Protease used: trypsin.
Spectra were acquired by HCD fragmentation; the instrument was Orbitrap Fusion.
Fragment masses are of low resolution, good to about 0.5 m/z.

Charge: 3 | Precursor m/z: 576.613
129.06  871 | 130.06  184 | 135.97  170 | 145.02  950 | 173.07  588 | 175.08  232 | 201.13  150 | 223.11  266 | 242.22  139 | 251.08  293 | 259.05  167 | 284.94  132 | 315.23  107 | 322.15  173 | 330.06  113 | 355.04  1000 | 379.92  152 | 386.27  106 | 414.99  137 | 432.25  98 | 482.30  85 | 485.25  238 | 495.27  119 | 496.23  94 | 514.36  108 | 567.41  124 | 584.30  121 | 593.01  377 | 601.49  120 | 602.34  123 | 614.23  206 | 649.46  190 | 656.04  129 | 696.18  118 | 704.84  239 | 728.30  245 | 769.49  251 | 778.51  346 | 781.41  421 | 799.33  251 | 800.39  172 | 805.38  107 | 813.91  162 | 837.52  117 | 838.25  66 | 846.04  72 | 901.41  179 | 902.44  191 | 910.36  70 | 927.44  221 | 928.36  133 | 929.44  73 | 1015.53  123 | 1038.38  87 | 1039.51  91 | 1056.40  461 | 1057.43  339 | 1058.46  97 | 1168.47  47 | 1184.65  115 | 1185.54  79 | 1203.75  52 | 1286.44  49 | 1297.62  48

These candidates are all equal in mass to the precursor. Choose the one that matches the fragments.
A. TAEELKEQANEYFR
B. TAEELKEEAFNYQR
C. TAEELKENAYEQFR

Answer: A
Counting the matched b and y ions gives 16 for A, 10 for B and 11 for C.

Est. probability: 0.99
Labelled peaks: 135.97 is Imm-Y | 145.02 is a2+ | 173.07 is b2+ | 175.08 is y1+ | 322.15 is y2+ | 485.25 is y3+ | 593.01 is y9++ | 614.23 is y4+ | 649.46 is y10++ | 704.84 is y11-H2O++ | 728.30 is y5+ | 769.49 is y12-H2O++ | 778.51 is y12++ | 799.33 is y6+ | 813.91 is y13++ | 910.36 is y7-NH3+ | 927.44 is y7+ | 928.36 is y7+ 13C | 929.44 is b8+ | 1038.38 is y8-H2O+ | 1056.40 is y8+ | 1057.43 is y8+ 13C | 1184.65 is y9+ | 1185.54 is y9+ 13C | 1297.62 is y10+